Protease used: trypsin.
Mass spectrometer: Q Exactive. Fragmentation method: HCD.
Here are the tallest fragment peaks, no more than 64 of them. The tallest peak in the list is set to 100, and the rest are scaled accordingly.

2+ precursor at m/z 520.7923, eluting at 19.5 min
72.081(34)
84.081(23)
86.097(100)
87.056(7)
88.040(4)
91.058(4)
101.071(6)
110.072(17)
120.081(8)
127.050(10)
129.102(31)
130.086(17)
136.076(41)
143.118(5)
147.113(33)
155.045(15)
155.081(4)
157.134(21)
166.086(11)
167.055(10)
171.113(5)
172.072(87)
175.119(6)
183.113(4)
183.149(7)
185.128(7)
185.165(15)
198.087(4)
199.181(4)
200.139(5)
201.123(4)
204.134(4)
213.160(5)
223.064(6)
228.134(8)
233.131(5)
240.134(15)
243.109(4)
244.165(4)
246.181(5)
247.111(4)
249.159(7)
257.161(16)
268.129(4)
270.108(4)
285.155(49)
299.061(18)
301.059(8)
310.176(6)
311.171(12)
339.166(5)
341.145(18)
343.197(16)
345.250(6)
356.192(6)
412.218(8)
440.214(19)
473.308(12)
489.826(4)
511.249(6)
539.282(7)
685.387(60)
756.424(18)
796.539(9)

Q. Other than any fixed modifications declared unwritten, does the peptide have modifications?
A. No, there is none to report.

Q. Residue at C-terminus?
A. Lysine, symbol K.

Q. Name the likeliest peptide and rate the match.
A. GNLAPDGAVVK (firm, 99%)

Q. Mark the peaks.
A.
72.081	V immonium
84.081	K-NH3 immonium
86.097	L/I immonium
87.056	N immonium
88.040	D immonium
129.102	y1-H2O
130.086	y1-NH3
143.118	AV-CO internal
147.113	y1
155.045	b2-NH3
157.134	LA-CO internal
171.113	AV internal
172.072	b2
185.128	LA internal
200.139	NL-CO internal
228.134	NL internal
246.181	y2
257.161	a3
268.129	b3-NH3
270.108	PDG internal
285.155	b3
339.166	b4-NH3
341.145	APDG internal
343.197	y7++
345.250	y3
356.192	b4
440.214	PDGAV internal
473.308	y5
539.282	PDGAVV internal
685.387	y7
756.424	y8

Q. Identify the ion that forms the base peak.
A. m/z 86.097 = L/I immonium; the immonium ion of leucine or isoleucine.